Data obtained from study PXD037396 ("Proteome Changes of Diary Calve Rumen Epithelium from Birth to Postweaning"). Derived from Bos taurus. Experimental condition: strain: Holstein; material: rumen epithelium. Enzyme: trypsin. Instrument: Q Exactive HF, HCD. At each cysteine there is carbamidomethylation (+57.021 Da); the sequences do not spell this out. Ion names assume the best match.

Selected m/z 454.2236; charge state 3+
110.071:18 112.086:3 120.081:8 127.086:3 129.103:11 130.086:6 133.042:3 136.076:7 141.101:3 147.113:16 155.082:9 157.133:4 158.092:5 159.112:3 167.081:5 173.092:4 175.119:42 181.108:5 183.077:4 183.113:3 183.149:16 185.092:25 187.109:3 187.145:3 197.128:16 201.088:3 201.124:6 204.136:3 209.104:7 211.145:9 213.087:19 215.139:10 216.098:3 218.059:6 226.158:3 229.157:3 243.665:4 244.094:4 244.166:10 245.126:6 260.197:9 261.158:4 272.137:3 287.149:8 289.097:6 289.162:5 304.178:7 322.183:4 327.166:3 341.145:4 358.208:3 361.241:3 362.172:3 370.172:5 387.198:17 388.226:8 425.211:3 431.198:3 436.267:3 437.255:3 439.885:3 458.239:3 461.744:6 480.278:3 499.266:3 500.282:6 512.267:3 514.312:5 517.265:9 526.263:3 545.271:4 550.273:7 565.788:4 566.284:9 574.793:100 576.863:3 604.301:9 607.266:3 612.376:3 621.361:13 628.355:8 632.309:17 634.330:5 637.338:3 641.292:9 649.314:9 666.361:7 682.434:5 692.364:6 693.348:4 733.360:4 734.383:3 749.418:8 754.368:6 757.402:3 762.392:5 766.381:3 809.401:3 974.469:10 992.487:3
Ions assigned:
175.119,y1
387.198,y3
500.282,y4
637.338,y5
766.381,y6
461.744,y7^2
526.263,y8^2
574.793,y9^2
632.309,y10^2
213.087,b2
431.198,b7^2
974.469,b8
158.092,y1-NH3
272.137,y2-H2O
370.172,y3-NH3
517.265,y8-H2O^2
565.788,y9-H2O^2
566.284,y9-NH3^2
185.092,a2
183.149,internal LP-CO
211.145,internal LP
762.392,internal PEREHL
110.071,Imm-H
112.086,Imm-R-NH3
Top candidate: PDPEREHLPDR, very strong, 99%
Molecular formula: C57H89N19O20 | Calculated mass: 1359.6531 Da | Precursor mass error: -3.0 ppm | Share of listed intensity explained: 46% | Bond coverage: 9 of 10 | Species: Bos taurus | Termini: one end was not made by the enzyme | Order not fixed by the main ion series: P9-D10